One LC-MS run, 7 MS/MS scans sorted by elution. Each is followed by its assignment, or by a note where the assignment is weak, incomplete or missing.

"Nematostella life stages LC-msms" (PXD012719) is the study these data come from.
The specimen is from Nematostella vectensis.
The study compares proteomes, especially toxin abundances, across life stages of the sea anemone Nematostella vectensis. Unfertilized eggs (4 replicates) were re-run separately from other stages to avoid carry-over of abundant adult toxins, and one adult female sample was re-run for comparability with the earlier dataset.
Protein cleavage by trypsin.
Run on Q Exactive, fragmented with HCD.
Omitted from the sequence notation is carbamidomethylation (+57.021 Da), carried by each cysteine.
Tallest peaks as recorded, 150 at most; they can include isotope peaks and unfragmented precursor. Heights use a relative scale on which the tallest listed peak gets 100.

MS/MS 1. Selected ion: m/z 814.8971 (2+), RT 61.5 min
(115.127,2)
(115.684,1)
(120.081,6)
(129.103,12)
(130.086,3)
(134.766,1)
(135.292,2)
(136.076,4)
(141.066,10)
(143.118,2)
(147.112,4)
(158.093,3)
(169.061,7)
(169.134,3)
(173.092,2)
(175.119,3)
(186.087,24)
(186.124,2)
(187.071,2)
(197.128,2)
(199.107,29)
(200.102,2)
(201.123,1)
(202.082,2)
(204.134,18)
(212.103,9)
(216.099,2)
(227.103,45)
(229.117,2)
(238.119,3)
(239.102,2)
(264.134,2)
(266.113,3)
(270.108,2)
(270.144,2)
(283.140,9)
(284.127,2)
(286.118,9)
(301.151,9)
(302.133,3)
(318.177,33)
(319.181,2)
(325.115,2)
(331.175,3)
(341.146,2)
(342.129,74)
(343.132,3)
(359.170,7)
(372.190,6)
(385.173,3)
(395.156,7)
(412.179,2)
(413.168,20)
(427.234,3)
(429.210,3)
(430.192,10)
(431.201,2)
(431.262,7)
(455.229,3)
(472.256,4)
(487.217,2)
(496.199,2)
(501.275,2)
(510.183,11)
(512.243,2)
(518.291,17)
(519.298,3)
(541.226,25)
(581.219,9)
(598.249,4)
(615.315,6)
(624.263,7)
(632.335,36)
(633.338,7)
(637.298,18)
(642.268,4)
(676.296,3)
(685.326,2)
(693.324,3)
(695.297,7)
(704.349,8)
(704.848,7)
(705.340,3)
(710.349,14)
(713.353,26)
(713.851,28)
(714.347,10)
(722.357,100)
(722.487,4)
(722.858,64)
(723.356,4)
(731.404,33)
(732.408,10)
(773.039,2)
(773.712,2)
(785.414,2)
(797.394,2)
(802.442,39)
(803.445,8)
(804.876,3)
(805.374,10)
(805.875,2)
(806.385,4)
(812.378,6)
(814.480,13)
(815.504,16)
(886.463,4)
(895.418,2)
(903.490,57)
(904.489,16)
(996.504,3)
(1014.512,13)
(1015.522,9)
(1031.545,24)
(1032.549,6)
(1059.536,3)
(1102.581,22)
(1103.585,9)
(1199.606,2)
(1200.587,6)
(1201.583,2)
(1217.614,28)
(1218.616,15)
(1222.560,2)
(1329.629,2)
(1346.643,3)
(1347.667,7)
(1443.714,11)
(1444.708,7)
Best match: ANPEDAQTAVNSLNGK
Probability correct: 0.99
Could also be: none
Labelled peaks: 129.103 is y1-18 | 130.086 is y1-17 | 147.112 is y1 | 158.093 is a2 | 169.061 is b2-17 | 173.092 is internal TA | 186.087 is b2 | 186.124 is y2-18 | 187.071 is internal DA | 199.107 is internal PE-28 | 200.102 is internal AQ | 201.123 is internal SL | 202.082 is internal NS | 204.134 is y2 | 212.103 is internal NP | 227.103 is internal PE | 266.113 is b3-17 | 283.140 is b3 | 301.151 is y3-17 | 318.177 is y3 | 319.181 is y3 13C | 341.146 is internal NPE | 342.129 is internal PED | 343.132 is internal PED 13C | 372.190 is internal AQTA | 395.156 is b4-17 | 412.179 is b4 | 413.168 is internal PEDA | 429.210 is internal NSLN | 431.262 is y4 | 510.183 is b5-17 | 518.291 is y5 | 519.298 is y5 13C | 541.226 is internal PEDAQ | 581.219 is b6-17 | 598.249 is b6 | 615.315 is y6-17 | 632.335 is y6 | 633.338 is y6 13C | 642.268 is internal PEDAQT | 713.353 is y14-18^2 | 713.851 is y14-18^2 13C | 714.347 is y14-18^2 13C2 | 722.357 is y14^2 | 722.858 is y14^2 13C | 723.356 is y14^2 13C2 | 731.404 is y7 | 732.408 is y7 13C | 785.414 is y8-17 | 802.442 is y8 | 803.445 is y8 13C | 886.463 is y9-17 | 903.490 is y9 | 904.489 is y9 13C | 1014.512 is y10-17 | 1015.522 is y10-17 13C | 1031.545 is y10 | 1032.549 is y10 13C | 1102.581 is y11 | 1103.585 is y11 13C | 1199.606 is y12-18 | 1200.587 is y12-17 | 1201.583 is y12-17 13C | 1217.614 is y12 | 1218.616 is y12 13C | 1329.629 is y13-17 | 1346.643 is y13 | 1443.714 is y14 | 1444.708 is y14 13C

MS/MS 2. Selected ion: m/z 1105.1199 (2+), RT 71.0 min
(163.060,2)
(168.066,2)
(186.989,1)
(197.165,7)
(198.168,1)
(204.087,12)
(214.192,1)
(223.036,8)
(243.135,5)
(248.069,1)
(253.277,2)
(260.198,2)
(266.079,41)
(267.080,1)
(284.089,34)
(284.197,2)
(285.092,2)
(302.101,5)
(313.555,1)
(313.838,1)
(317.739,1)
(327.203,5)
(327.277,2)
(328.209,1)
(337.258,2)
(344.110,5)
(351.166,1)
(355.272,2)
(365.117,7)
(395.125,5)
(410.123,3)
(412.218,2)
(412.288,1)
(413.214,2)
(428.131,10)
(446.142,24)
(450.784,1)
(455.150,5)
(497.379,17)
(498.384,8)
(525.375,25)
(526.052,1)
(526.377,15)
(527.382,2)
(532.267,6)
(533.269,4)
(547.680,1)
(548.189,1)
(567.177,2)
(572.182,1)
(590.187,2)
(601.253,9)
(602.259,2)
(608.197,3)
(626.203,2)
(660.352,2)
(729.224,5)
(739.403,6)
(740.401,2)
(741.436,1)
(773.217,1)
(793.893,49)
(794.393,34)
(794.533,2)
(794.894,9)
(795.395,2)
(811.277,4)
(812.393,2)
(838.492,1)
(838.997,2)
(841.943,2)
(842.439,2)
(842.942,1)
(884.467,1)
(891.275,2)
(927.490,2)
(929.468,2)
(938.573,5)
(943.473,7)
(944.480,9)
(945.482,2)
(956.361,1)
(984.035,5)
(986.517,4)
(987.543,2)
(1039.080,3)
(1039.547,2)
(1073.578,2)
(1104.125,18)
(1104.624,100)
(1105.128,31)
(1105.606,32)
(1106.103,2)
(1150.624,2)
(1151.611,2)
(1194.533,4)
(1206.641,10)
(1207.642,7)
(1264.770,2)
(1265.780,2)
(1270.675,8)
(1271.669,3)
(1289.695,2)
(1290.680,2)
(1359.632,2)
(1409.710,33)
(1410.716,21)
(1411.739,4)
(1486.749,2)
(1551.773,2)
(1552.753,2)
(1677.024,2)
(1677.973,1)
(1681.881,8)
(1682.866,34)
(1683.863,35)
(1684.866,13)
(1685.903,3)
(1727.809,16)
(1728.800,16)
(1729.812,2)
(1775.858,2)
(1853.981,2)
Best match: not identified

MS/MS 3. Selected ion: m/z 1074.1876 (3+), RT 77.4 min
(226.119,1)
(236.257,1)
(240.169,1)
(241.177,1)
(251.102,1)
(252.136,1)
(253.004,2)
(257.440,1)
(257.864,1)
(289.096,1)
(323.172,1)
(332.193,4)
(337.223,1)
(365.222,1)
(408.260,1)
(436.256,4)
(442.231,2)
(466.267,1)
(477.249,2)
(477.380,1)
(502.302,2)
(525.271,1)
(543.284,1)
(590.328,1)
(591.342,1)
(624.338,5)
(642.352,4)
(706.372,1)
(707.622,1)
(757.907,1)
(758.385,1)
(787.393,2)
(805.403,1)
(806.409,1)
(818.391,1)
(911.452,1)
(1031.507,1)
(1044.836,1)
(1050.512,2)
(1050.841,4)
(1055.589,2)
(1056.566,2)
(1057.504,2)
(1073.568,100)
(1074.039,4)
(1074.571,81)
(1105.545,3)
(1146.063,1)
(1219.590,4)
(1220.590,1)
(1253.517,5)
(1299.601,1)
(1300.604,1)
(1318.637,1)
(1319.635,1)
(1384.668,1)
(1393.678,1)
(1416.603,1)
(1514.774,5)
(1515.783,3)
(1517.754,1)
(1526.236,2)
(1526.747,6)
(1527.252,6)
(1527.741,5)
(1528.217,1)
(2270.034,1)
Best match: APPGISVSYSGTCKDGQPVVNGECTGVGIGQK selected as M+1
Probability correct: 0.90
Could also be: none
Labelled peaks: 252.136 is internal PPG | 323.172 is b4 | 332.193 is y3 | 365.222 is internal PPGI | 408.260 is a5 | 436.256 is b5 | 502.302 is y5 | 1105.545 is y11 | 1219.590 is y12 | 1220.590 is y12 13C | 1299.601 is y25^2 | 1318.637 is y13 | 1319.635 is y13 13C | 1514.774 is y15 | 1515.783 is y15 13C | 1526.236 is y30^2 | 1526.747 is y30^2 13C | 1527.252 is y30^2 13C2 | 1528.217 is b31-18^2

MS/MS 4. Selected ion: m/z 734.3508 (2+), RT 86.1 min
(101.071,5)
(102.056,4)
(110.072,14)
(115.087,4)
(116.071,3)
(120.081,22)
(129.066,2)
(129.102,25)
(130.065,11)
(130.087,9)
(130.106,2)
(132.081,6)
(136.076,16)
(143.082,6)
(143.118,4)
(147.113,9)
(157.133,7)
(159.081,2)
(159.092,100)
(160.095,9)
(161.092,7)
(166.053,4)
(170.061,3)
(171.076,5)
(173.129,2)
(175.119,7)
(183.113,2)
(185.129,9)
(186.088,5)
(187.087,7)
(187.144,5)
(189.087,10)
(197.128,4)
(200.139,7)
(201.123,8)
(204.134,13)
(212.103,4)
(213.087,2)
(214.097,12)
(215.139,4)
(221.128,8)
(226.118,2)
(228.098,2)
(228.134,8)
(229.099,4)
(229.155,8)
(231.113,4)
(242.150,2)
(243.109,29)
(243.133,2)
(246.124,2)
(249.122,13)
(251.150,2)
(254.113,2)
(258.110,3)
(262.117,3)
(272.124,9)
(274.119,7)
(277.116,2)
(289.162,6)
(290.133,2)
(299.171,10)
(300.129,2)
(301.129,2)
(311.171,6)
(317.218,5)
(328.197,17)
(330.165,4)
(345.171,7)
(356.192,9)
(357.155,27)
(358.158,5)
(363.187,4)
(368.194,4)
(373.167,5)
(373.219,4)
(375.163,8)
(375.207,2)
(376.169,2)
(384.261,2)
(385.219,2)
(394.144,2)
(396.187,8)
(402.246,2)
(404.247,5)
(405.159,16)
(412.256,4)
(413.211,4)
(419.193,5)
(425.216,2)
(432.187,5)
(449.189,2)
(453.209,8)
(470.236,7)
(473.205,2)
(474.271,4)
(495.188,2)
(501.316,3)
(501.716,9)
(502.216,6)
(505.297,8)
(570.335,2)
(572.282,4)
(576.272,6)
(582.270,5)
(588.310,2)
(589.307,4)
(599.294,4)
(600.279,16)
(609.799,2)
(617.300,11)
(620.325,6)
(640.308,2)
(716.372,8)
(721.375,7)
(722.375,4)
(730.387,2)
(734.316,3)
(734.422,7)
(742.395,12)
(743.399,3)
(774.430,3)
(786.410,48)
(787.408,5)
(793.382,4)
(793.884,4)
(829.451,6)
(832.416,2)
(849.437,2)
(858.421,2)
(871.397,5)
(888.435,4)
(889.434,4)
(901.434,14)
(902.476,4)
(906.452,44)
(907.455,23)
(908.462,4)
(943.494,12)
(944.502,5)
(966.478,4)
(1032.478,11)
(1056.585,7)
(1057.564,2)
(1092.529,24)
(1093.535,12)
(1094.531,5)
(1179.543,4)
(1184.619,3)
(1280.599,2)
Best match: TSWWGQTDTSLGK selected as M+1
Probability correct: 0.99
Could also be: none
Labelled peaks: 101.071 is imm(Q) | 129.102 is y1-18 | 130.087 is y1-17 | 130.106 is y1-18 13C | 147.113 is y1 | 159.092 is imm(W) | 160.095 is imm(W) 13C | 161.092 is a2 | 171.076 is b2-18 | 189.087 is b2 | 204.134 is y2 | 317.218 is y3 | 357.155 is b3-18 | 358.158 is b3-18 13C | 375.163 is b3 | 376.169 is b3 13C | 404.247 is y4 | 405.159 is internal TDTS | 425.216 is y8^2 | 505.297 is y5 | 620.325 is y6 | 721.375 is y7 | 722.375 is y7 13C | 849.437 is y8 | 888.435 is y9-18 | 889.434 is y9-18 13C | 906.452 is y9 | 907.455 is y9 13C | 908.462 is y9 13C2 | 1092.529 is y10 | 1093.535 is y10 13C | 1094.531 is y10 13C2

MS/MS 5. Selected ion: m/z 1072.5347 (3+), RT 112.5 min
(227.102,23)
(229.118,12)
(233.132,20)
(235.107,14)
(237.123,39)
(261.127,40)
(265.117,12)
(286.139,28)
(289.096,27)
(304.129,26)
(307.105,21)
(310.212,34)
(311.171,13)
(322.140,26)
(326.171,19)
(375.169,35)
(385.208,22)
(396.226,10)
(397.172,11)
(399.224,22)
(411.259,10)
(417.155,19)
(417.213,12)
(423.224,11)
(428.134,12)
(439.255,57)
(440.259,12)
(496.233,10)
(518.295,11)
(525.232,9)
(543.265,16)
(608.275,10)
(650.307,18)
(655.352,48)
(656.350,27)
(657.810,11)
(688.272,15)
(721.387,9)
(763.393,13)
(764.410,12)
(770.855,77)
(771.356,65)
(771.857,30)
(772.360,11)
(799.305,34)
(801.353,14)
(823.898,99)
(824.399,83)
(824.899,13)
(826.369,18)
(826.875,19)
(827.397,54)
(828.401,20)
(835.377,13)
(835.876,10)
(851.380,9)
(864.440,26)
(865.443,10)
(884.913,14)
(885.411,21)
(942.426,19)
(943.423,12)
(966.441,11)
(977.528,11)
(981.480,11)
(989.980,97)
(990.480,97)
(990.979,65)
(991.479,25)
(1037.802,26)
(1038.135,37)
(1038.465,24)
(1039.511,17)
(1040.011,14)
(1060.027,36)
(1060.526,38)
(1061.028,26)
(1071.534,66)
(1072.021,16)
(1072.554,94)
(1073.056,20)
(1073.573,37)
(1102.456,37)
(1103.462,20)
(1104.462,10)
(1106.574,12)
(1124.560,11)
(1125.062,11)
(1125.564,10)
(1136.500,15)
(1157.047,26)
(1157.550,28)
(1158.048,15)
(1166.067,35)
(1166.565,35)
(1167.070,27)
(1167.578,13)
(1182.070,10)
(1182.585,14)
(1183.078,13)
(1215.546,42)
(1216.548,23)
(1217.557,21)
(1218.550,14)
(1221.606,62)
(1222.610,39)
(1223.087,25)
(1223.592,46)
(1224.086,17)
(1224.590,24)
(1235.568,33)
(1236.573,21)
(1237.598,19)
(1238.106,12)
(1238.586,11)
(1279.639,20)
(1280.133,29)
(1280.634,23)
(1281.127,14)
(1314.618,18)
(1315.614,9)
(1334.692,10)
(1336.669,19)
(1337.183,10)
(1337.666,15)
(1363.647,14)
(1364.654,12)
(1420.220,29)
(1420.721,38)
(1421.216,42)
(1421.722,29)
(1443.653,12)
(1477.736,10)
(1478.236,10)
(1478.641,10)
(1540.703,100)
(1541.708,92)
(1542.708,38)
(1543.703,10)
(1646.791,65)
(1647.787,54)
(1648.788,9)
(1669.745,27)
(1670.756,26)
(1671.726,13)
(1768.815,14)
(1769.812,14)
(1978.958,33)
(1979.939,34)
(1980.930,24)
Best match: M(ox)INPALINPDPLSDEDKLPNAQYAISMAR selected as M+2
Probability correct: 0.85
Could also be: M(ox)INPALIN(deam)PDPLSDEDKLPNAQYAISMAR selected as M+1 0.05
Labelled peaks for the first candidate: 233.132 is a2 | 261.127 is b2 | 311.171 is b3-64 | 375.169 is b3 | 543.265 is b5 | 1060.027 is y19^2 | 1060.526 is y19^2 13C | 1061.028 is y19^2 13C2 | 1124.560 is y10 | 1125.564 is y10 13C | 1166.067 is y21^2 | 1166.565 is y21^2 13C | 1167.070 is y21^2 13C2 | 1167.578 is y21^2 13C3 | 1221.606 is y11 | 1222.610 is y11 13C | 1223.087 is y22^2 | 1223.592 is y22^2 13C | 1224.086 is y22^2 13C2 | 1224.590 is y22^2 13C3 | 1279.639 is y23^2 | 1280.133 is y23^2 13C | 1280.634 is y23^2 13C2 | 1281.127 is y23^2 13C3 | 1334.692 is y12 | 1420.220 is y26^2 | 1420.721 is y26^2 13C | 1421.216 is y26^2 13C2 | 1421.722 is y26^2 13C3

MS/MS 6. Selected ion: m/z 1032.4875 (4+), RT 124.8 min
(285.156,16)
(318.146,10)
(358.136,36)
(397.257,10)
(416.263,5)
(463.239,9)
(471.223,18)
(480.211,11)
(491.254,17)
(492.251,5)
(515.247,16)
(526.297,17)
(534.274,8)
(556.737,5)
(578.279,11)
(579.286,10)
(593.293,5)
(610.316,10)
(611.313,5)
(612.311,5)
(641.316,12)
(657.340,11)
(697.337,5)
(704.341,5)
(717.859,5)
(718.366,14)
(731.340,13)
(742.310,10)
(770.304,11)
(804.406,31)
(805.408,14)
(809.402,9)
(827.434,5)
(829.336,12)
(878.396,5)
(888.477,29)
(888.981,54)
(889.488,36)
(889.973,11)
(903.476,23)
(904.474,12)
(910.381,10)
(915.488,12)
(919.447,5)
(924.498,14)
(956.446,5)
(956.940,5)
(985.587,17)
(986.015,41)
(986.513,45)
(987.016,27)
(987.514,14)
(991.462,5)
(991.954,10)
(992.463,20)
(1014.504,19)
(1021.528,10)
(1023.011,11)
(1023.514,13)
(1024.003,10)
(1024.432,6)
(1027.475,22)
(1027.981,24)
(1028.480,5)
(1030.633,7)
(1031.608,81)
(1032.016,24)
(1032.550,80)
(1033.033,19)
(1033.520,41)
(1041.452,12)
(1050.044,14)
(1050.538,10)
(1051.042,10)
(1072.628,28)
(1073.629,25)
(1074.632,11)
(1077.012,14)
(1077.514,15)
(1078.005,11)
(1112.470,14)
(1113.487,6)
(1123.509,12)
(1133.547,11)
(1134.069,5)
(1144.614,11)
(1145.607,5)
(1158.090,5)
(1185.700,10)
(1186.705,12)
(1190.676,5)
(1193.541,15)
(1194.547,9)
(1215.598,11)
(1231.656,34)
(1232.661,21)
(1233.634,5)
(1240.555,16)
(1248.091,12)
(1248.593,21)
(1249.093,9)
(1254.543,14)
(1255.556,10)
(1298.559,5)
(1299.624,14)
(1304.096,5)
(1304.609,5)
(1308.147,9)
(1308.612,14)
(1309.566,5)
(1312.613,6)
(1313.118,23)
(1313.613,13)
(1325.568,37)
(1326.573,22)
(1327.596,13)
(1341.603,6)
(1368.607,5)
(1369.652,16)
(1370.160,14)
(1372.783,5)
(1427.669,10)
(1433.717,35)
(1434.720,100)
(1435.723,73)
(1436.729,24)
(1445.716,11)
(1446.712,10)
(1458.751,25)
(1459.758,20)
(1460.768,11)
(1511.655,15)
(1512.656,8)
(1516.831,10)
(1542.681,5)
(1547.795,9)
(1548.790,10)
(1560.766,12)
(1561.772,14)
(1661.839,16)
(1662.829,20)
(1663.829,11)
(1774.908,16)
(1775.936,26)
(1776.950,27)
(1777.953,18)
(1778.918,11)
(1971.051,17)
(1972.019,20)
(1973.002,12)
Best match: VNPSQTHNNMMAWGQDN(deam)TGAPVLTDDVSLQVFMEHLK selected as M+1
Probability correct: 0.85
Could also be: VNPSQTHNNMMAWGQDNTGAPVLTDDVSLQVFMEHLK selected as M+2 0.05
Labelled peaks for the first candidate: 397.257 is y3 | 526.297 is y4 | 641.316 is internal PVLTDD | 657.340 is y5 | 804.406 is y6 | 805.408 is y6 13C | 878.396 is b8 | 903.476 is y7 | 904.474 is y7 13C | 986.015 is y17^2 | 986.513 is y17^2 13C | 987.016 is y17^2 13C2 | 987.514 is y17^2 13C3 | 992.463 is b9 | 1014.504 is y8-17 | 1021.528 is y18^2 | 1050.044 is y19^2 | 1050.538 is y19^2 13C | 1051.042 is y19^2 13C2 | 1123.509 is b10 | 1144.614 is y9 | 1145.607 is y9 13C | 1158.090 is y21^2 | 1215.598 is y22^2 | 1231.656 is y10 | 1232.661 is y10 13C | 1254.543 is b11 | 1255.556 is b11 13C | 1299.624 is y24-17^2 | 1308.147 is y24^2 | 1325.568 is b12 | 1326.573 is b12 13C | 1427.669 is y26-18^2 | 1511.655 is b13 | 1512.656 is b13 13C | 1560.766 is y13 | 1561.772 is y13 13C | 1661.839 is y14 | 1662.829 is y14 13C | 1663.829 is y14 13C2 | 1774.908 is y15 | 1971.051 is y17

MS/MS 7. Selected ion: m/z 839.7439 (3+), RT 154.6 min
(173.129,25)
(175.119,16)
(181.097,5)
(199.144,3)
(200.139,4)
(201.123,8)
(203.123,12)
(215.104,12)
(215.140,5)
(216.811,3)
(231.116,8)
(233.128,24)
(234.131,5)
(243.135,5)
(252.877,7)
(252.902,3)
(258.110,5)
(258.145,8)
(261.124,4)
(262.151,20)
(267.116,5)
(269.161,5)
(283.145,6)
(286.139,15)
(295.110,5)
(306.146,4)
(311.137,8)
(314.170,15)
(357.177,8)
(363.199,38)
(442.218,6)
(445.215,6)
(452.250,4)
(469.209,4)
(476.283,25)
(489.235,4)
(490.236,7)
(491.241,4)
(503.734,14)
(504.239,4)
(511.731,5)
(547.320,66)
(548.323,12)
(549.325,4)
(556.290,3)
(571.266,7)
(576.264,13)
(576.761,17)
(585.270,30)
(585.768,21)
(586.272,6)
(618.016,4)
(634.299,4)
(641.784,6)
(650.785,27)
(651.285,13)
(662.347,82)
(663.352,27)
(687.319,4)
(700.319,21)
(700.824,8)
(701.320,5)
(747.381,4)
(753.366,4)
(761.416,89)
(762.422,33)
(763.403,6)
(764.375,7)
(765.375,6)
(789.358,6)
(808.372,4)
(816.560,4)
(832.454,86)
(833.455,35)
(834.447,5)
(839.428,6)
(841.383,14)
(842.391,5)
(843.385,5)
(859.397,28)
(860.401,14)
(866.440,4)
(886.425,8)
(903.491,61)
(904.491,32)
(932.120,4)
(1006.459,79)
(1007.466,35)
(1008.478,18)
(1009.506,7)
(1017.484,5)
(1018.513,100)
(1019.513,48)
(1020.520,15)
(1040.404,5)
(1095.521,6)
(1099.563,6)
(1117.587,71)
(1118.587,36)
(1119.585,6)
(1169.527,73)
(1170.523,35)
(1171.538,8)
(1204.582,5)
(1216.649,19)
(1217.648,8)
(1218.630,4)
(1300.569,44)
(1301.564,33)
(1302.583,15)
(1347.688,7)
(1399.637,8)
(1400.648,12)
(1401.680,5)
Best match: FIHDSSTAFYMVVDAAVDAITSR selected as M+1
Probability correct: 0.99
Could also be: none
Labelled peaks: 175.119 is y1 | 199.144 is internal VV | 203.123 is internal MV-28 | 215.104 is internal VD | 215.140 is internal IT | 231.116 is internal MV | 258.110 is internal DAA | 262.151 is y2 | 267.116 is internal YM-28 | 283.145 is internal FY-28 | 286.139 is internal VDA | 295.110 is internal YM | 311.137 is internal FY | 314.170 is internal VVD | 357.177 is internal VDAA | 363.199 is y3 | 445.215 is internal MVVD | 452.250 is y9^2 | 476.283 is y4 | 503.734 is b9^2 | 504.239 is b9^2 13C | 547.320 is y5 | 548.323 is y5 13C | 549.325 is y5 13C2 | 576.264 is b10-18^2 | 576.761 is b10-18^2 13C | 585.270 is b10^2 | 585.768 is b10^2 13C | 586.272 is b10^2 13C2 | 641.784 is b11-18^2 | 650.785 is b11^2 | 651.285 is b11^2 13C | 662.347 is y6 | 663.352 is y6 13C | 700.319 is b12^2 | 700.824 is b12^2 13C | 701.320 is b12^2 13C2 | 761.416 is y7 | 762.422 is y7 13C | 832.454 is y8 | 833.455 is y8 13C | 841.383 is b8-18 | 842.391 is b8-18 13C | 859.397 is b8 | 860.401 is b8 13C | 903.491 is y9 | 904.491 is y9 13C | 1006.459 is b9 | 1007.466 is b9 13C | 1008.478 is b9 13C2 | 1018.513 is y10 | 1019.513 is y10 13C | 1020.520 is y10 13C2 | 1117.587 is y11 | 1118.587 is y11 13C | 1119.585 is y11 13C2 | 1169.527 is b10 | 1170.523 is b10 13C | 1216.649 is y12 | 1217.648 is y12 13C | 1300.569 is b11 | 1301.564 is b11 13C | 1347.688 is y13 | 1399.637 is b12 | 1400.648 is b12 13C